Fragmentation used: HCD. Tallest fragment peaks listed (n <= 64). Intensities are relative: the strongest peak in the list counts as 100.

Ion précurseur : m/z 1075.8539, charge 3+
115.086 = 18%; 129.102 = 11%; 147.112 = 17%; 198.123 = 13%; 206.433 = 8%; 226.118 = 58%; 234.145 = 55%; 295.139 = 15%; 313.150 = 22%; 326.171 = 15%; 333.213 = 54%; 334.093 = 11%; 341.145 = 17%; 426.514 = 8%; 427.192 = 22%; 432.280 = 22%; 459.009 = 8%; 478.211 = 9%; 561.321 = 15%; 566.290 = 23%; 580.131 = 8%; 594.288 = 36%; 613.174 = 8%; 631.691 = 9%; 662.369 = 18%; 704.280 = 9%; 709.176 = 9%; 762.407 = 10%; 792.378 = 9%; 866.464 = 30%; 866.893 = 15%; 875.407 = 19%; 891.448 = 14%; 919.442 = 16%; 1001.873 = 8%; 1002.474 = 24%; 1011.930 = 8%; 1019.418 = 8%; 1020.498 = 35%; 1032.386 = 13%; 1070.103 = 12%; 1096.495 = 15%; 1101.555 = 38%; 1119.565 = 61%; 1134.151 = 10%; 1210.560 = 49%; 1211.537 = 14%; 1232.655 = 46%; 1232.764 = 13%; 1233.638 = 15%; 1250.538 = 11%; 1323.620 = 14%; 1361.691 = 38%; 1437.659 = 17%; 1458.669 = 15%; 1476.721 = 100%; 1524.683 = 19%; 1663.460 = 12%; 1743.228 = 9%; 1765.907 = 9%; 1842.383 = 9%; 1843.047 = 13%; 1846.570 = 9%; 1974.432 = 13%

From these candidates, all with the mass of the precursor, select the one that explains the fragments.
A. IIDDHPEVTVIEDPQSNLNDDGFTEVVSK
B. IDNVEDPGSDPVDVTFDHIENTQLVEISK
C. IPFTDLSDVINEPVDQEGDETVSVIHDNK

Result: A, IIDDHPEVTVIEDPQSNLNDDGFTEVVSK.

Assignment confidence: 99%
Marked peaks: 129.102 = y1-H2O; 147.112 = y1; 198.123 = internal-PQ-CO; 226.118 = internal-PQ; 234.145 = y2; 295.139 = internal-PQS-H2O; 313.150 = internal-PQS; 326.171 = internal-PEV; 333.213 = y3; 341.145 = internal-DPQ; 427.192 = internal-PQSN; 432.280 = y4; 561.321 = y5; 566.290 = a5; 594.288 = b5; 662.369 = y6; 866.464 = y8; 866.893 = y16-NH3^2; 875.407 = y16^2; 919.442 = b8; 1002.474 = b9-H2O; 1020.498 = b9; 1096.495 = y10; 1101.555 = b10-H2O; 1119.565 = b10; 1210.560 = y11; 1232.655 = b11; 1323.620 = y12; 1361.691 = b12; 1437.659 = y13; 1476.721 = b13